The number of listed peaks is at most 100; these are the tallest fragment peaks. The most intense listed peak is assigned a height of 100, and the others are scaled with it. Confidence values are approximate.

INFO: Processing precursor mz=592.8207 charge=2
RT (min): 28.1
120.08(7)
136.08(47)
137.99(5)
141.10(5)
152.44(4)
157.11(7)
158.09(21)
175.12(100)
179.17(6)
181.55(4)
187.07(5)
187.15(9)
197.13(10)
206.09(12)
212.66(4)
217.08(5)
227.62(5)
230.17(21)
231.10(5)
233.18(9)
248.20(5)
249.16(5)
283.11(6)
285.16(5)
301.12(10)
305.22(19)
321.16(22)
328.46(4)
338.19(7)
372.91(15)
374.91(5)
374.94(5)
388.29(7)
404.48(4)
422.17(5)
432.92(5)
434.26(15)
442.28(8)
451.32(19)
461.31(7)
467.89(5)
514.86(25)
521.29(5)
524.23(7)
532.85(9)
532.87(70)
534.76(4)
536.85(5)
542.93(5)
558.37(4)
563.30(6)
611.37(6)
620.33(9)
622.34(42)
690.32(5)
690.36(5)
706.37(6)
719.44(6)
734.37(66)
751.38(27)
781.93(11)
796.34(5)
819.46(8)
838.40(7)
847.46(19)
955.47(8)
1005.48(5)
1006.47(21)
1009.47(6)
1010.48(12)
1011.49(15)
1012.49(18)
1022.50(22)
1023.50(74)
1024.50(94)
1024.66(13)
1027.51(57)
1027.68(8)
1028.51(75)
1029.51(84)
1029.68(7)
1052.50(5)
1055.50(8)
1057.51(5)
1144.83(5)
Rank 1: (+304.21)-EEGNLYR [99%]
Molecular formula: C45[13C]7H82N12[15N]2O17; Backbone bonds with an ion: 6 of 6; Source protein: Protein misato homolog 1 (Msto1, Q2YDW2); Position in protein: 81-87; Organism: Mus musculus; Observed mass: 1183.627 Da; Residues the ladder does not order: none
Ions assigned:
175.12,y1
734.37,b4
136.08,imm Y
622.34,y5
751.38,y6
321.16,y2-17
158.09,y1-17
305.22,intact tag
847.46,b5
434.26,b1
301.12,int. EGN
620.33,b3
819.46,a5
338.19,y2
157.11,y1-18
706.37,a4
563.30,b2
283.11,int. EGN-18
285.16,int. GNL

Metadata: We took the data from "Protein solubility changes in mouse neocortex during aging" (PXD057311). Origin (species): Mus musculus. Peptides were generated by digestion with trypsin. Instrument and fragmentation method: Orbitrap Exploris 480, HCD.